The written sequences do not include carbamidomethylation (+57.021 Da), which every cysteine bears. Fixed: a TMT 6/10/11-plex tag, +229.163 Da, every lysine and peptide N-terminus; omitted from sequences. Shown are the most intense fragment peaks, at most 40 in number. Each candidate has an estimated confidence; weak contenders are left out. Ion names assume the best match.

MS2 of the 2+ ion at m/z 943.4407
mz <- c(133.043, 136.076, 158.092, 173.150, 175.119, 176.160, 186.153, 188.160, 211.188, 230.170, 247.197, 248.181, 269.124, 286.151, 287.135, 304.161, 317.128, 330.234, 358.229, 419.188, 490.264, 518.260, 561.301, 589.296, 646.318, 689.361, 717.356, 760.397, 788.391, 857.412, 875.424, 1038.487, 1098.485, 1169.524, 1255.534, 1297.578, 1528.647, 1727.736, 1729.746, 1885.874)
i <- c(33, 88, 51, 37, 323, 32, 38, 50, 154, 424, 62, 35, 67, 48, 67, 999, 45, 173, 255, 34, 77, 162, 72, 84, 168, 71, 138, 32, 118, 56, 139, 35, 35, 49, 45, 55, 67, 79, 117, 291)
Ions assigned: 175.119 y1 +R | 304.161 y2 +E | 419.188 y3 +D | 1098.485 y9 | 1169.524 y10 +A | 1297.578 y12 +GA | 1528.647 y14 +CA | 358.229 b1 +Q | 518.260 b2 +C | 589.296 b3 +A | 646.318 b4 +G | 717.356 b5 +A | 788.391 b6 +A | 875.424 b7 +S | 1038.487 b8 +Y | 1255.534 b10 +CG | 158.092 y1-NH3 | 286.151 y2-H2O | 287.135 y2-NH3 | 857.412 b7-H2O | 330.234 a1 | 490.264 a2 | 561.301 a3 | 689.361 a5 | 760.397 a6 | 1885.874 prec | 317.128 internal CGV | 133.043 immonium C(cam) | 136.076 immonium Y | 230.170 cleaved tag
Peptide call: QCAGAASYCGVLDER
Conf.: almost certain, 99%
Formula: C74[13C]4H125N22[15N]O27S2; Explained intensity: 86%; Bond coverage: 12 of 14

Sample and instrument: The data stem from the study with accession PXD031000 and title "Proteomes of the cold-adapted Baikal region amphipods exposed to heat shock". Experimental condition: organism: Eulimnogammarus cyaneus; material: whole body; mixed conditions: heat shock (24.6 °C, 24 h), control 6 °C before and after exposition, pooled reference. Digestion was done with trypsin. Measured on Q Exactive. Note that fragments of known charge are reported as if singly charged.